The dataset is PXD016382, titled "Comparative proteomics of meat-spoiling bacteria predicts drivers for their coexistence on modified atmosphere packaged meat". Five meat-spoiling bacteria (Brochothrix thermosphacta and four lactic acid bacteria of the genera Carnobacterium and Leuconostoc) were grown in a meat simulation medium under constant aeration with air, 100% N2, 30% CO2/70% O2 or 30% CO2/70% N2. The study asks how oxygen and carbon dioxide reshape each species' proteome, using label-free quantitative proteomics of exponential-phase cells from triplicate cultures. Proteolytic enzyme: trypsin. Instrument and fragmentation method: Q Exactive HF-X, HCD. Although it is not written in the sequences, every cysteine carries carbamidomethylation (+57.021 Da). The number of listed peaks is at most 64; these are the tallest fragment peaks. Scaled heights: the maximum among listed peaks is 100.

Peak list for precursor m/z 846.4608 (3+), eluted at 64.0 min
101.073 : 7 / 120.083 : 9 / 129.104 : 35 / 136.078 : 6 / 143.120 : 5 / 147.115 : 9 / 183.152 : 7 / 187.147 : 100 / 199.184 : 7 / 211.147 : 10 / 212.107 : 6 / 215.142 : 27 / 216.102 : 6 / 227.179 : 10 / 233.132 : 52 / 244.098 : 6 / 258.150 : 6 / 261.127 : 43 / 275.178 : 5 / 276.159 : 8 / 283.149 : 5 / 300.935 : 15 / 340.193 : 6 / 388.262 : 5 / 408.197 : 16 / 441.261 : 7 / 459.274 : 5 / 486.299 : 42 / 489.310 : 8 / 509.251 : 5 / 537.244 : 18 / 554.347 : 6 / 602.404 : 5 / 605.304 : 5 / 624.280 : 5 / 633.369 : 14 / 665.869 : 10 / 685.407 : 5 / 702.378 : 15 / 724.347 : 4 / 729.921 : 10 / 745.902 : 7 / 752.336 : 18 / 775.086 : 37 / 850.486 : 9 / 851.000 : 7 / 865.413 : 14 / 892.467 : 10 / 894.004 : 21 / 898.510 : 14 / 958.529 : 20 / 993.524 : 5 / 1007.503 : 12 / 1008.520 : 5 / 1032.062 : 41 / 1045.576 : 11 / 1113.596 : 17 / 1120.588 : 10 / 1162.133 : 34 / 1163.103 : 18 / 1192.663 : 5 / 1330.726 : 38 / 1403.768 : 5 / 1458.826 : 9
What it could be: {"TLPYFESGAIKPIIDCVFPLEK": "99%"}
Molecular formula: C120H185N25O33S | Calculated monoisotopic mass: 2536.3287 Da | Precursor error: +12.5 ppm | Intensity explained: 76% | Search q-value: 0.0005 | Measured neutral mass: 2536.361 Da | Residues whose order the peaks leave open: T1-L2, G8-I10, P12-I13, C16-V17, P19-L20
Ion assignments: [(120.08, "F immonium"), (129.10, "y1-H2O"), (136.08, "Y immonium"), (147.12, "y1"), (183.15, "int(LP-CO)"), (187.15, "a2"), (199.18, "int(II-CO)"), (211.15, "int(LP)"), (215.14, "b2"), (216.10, "int(SGA)"), (227.18, "int(II)"), (233.13, "int(PY-CO)"), (258.15, "y2-H2O"), (261.13, "int(PY)"), (276.16, "y2"), (340.19, "int(PLE)"), (408.20, "int(PYF)"), (486.30, "y4"), (537.24, "int(PYFE)"), (624.28, "int(PYFES)"), (633.37, "y5"), (665.87, "y11²⁺"), (729.92, "y12²⁺"), (775.09, "y20³⁺"), (850.49, "y15²⁺"), (892.47, "y7"), (894.00, "y16²⁺"), (958.53, "y17²⁺"), (1007.50, "y8"), (1032.06, "y18²⁺"), (1113.60, "y19²⁺"), (1120.59, "y9"), (1162.13, "y20²⁺"), (1330.73, "y11"), (1458.83, "y12")]